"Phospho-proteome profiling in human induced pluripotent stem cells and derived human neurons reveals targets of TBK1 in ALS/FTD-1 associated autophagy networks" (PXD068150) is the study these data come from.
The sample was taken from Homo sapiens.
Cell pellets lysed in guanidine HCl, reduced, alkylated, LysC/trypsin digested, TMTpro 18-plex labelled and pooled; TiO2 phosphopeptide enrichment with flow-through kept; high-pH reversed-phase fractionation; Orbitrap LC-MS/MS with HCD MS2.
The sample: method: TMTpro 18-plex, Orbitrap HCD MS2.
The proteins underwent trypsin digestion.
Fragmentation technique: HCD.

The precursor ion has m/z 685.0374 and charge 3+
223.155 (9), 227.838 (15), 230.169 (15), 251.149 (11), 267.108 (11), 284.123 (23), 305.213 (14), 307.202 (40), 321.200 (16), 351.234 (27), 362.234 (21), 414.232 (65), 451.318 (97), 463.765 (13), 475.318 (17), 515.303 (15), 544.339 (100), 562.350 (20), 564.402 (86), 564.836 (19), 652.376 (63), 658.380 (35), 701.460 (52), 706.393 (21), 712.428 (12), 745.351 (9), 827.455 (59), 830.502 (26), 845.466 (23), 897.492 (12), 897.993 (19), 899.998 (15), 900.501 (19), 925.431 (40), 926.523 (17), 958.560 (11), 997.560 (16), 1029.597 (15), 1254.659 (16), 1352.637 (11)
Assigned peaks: 451.318 = y1 +K(tmtpro) | 564.402 = y2 +L | 701.460 = y3 +H | 351.234 = y3^2 | 830.502 = y4 +E | 958.560 = y5 +Q | 1029.597 = y6 +A | 515.303 = y6^2 | 564.836 = y7^2 +V | 706.393 = y10^2 +PAD | 362.234 = b1 +(tmtpro)-G | 475.318 = b2 +L | 925.431 = b6 | 1352.637 = b10 | 745.351 = b11^2 +H | 544.339 = b3-H3PO4 | 712.428 = b5-H3PO4 | 827.455 = b6-H3PO4 | 926.523 = b7-H3PO4 | 997.560 = b8-H3PO4 | 1254.659 = b10-H3PO4 | 652.376 = prec-H3PO4^3 | 223.155 = internal-HL-CO | 251.149 = internal-HL | 267.108 = internal-EH | 284.123 = internal-PAD | 305.213 = intact tag
Assignment: (tmtpro)-GLS(ph)PADVAQEHLK(tmtpro) (prob. 99%)
Formula: C75[13C]14H148N19[15N]4O29P
Share of listed intensity explained: 73%
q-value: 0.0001
Source protein: Zinc finger protein GLI2 (GLI2, P10070)
Location: 147-159